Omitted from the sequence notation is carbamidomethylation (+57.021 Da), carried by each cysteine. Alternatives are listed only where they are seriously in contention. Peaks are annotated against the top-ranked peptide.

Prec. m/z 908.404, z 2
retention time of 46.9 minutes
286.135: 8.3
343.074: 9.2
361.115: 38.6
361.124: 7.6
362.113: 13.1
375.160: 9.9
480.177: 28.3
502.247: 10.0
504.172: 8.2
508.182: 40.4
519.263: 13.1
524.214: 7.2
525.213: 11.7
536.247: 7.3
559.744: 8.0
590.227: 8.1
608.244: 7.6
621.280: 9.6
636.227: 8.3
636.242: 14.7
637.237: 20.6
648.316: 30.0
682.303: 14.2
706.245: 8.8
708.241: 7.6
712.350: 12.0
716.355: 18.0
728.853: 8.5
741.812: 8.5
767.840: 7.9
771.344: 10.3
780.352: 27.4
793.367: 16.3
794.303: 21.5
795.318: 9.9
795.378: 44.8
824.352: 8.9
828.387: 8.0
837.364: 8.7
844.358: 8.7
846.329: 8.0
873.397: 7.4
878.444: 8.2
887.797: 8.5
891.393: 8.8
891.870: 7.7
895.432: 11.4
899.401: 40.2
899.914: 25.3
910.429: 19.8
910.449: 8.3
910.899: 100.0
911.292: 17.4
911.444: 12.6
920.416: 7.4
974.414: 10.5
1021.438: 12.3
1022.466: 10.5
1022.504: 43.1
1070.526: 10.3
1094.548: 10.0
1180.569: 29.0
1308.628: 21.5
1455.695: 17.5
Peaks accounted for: y5 519.263; y6 648.316; y7 795.378; y9 1022.504; y11 1180.569; y12 1308.628; y13 1455.695; y15++ 828.387; b3 361.115; b4 508.182; b5 636.242; b7 794.303; b9 1021.438; y5-NH3 502.247; b6-NH3 706.245; a5 608.244; p-H2O++ 899.401
Plausible peptides:
- CAEFQSANLFEGSDLK, probability 90%
Calculated mass: 1814.8145 Da; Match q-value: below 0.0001; Precursor neutral mass: 1814.793 Da; Order taken from the database: A2-E3, S6-A7, N8-L9, G12-K16

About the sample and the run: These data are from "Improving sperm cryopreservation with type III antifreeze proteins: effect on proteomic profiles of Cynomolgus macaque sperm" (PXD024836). Experimental condition: organism: Macaca fascicularis; material: sperm. Cleavage enzyme: trypsin. Measured on timsTOF Pro.